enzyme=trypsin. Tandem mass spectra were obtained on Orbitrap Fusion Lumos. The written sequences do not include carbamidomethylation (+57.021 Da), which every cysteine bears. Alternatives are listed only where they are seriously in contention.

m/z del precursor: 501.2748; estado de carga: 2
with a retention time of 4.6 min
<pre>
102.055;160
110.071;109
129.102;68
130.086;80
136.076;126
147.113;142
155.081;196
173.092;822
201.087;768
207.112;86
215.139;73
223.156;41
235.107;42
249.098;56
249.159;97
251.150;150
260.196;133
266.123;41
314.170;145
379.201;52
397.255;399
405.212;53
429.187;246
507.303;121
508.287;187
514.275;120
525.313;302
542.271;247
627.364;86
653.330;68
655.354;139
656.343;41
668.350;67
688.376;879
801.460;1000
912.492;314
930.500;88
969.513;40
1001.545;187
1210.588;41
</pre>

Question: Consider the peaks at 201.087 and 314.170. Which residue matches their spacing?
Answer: The residue mass of leucine or isoleucine (L/I) is 113.084, which matches the gap of 113.083.

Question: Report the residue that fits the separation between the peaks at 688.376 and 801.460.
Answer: Difference 113.084, in line with leucine or isoleucine (L/I) (residue mass 113.084).

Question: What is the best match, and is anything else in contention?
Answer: AELYQHLK 0.99

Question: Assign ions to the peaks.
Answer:
- 801.460: y6
- 688.376: y5
- 173.092: a2
- 201.087: b2
- 397.255: y3
- 912.492: y7-H2O
- 525.313: y4
- 542.271: LYQH internal
- 429.187: YQH internal
- 508.287: y4-NH3
- 1001.545: precursor
- 102.055: immonium E
- 251.150: HL internal
- 314.170: b3
- 147.113: y1
- 260.196: y2
- 136.076: immonium Y
- 507.303: y4-H2O
- 110.071: immonium H
- 930.500: y7
- 130.086: y1-NH3
- 129.102: y1-H2O
- 405.212: LYQ internal
- 223.156: HL-CO internal
- 266.123: QH internal

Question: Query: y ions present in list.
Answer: y1, y2, y3, y4, y5, y6 and y7.

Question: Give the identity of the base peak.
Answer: What appears at m/z 801.460 is y6, namely the last 6 residues (LYQHLK), charge 1+.

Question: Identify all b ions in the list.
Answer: b2 and b3.